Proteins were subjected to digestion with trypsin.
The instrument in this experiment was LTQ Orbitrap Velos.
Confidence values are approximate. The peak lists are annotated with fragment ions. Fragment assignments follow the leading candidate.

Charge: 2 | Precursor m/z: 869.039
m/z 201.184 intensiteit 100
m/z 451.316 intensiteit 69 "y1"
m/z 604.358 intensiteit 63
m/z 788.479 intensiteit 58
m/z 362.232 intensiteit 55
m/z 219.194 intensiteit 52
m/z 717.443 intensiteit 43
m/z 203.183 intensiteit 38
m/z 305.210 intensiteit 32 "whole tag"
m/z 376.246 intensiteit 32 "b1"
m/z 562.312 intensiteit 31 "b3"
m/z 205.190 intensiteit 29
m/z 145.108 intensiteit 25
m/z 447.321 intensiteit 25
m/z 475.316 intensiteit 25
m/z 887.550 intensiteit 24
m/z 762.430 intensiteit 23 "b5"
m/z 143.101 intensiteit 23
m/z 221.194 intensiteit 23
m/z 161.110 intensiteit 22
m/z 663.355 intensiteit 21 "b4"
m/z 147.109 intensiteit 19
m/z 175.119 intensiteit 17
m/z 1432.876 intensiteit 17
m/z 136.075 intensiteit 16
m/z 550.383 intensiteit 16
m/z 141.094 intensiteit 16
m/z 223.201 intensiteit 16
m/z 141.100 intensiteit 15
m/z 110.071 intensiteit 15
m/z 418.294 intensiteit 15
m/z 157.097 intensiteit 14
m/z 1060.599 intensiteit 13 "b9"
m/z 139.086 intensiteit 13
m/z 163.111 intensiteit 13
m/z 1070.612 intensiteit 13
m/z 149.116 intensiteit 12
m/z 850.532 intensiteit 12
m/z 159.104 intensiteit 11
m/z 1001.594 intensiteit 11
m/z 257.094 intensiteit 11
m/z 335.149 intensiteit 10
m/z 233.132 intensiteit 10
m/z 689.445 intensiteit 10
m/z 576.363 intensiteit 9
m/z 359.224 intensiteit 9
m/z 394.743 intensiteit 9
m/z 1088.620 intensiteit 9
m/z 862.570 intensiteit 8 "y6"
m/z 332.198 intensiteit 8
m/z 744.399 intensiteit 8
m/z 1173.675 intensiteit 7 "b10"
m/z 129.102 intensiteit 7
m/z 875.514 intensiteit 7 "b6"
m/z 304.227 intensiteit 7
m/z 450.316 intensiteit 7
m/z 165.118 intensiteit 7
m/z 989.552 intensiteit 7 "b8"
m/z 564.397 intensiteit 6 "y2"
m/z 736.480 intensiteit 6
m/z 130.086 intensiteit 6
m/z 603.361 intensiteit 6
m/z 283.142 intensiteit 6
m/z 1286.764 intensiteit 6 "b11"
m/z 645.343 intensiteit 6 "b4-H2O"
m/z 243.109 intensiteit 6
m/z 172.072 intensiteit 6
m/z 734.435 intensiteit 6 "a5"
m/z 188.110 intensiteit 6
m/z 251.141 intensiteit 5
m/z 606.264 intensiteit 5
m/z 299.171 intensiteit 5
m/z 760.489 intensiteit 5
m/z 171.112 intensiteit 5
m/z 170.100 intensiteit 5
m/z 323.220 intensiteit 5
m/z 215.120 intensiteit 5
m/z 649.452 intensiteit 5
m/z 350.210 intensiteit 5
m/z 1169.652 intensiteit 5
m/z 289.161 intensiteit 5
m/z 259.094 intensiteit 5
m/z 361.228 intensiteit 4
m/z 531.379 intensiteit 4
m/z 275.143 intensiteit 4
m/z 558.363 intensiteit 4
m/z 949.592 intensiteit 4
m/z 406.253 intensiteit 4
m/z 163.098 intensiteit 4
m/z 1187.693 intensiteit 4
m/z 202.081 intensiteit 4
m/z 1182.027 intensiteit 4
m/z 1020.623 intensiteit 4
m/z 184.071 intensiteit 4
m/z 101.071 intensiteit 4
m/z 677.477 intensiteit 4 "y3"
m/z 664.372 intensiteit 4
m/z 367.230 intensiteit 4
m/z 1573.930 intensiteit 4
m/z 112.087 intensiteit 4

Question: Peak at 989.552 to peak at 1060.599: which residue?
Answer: Gap 71.047: alanine (A), residue mass 71.037.

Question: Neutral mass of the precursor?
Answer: Applying (m/z − 1.00728) × 2 yields 1736.063 Da.

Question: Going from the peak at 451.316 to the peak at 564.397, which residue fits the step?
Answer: The gap is 113.081, which matches leucine or isoleucine (L/I), residue mass 113.084.

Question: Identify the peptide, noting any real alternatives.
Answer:
  (itraq8)-AADTVIGGALLK(itraq8) (0.99)

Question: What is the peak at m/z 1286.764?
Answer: The peak at m/z 1286.764 comes from b11, that is, the first 11 residues (AADTVIGGALL), charge 1+.

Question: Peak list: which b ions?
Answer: b1, b3, b4, b5, b6, b8, b9, b10 and b11.

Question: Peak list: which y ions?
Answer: y1, y2, y3 and y6.

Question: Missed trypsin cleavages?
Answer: It has none.